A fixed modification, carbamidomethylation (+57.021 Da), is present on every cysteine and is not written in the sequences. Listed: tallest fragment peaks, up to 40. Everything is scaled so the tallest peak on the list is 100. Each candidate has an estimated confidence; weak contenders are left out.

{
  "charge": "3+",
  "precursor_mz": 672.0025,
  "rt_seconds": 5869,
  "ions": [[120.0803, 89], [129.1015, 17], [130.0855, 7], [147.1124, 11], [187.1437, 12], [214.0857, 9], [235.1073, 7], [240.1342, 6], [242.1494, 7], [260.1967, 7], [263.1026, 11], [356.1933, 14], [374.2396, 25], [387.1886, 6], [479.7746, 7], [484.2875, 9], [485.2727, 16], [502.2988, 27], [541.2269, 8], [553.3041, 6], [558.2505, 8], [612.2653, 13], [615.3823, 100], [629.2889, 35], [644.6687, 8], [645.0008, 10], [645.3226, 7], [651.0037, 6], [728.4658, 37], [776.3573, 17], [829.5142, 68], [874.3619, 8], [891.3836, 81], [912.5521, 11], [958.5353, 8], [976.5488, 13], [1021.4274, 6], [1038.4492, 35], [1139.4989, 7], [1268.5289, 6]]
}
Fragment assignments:
* 615.3823 = y5
* 120.0803 = Imm-F
* 891.3836 = b8
* 829.5142 = y7
* 728.4658 = y6
* 1038.4492 = b9
* 629.2889 = b6
* 502.2988 = y4
* 374.2396 = y3
* 776.3573 = b7
* 129.1015 = y1-H2O
* 485.2727 = y4-NH3
* 356.1933 = int LQN
* 976.5488 = y8
* 612.2653 = b6-NH3
* 147.1124 = y1
* 263.1026 = int FD
* 912.5521 = y8-CH4SO
* 484.2875 = y4-H2O
* 958.5353 = y8-H2O
* 558.2505 = b5
* 874.3619 = b8-NH3
* 541.2269 = b5-NH3
* 130.0855 = y1-NH3
* 260.1967 = y2
* 479.7746 = y8-H2O++
* 235.1073 = int FD-CO
* 242.1494 = int LQ
* 553.3041 = y9-H2O++
* 1268.5289 = b11-H2O
* 240.1342 = b2-H2O
* 1021.4274 = b9-NH3
* 387.1886 = b3
Peptide call: KEEGNAFDFM[+15.9949]TILQNLK
Reliability: 0.99
Modified residues: oxidation on M10 | Precursor mass error: -1.0 ppm | Matched intensity: 93% | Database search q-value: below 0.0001 | Source protein: Uncharacterized protein (KIW84_073526, A0A9D4ZVQ1) | Location: 228-244 | Taxon: Pisum sativum | Measured neutral mass: 2012.986 Da | Stretches of unproven order: K1-E3, G4-N5

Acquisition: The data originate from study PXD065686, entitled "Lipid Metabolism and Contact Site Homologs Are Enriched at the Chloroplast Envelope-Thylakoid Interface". Sample from Lathyrus oleraceus. Conditions of this sample: material: chloroplast membrane fraction; extract: sucrose gradient membrane fraction, in-gel tryptic digest. Digestion: trypsin. The instrument was Orbitrap Eclipse.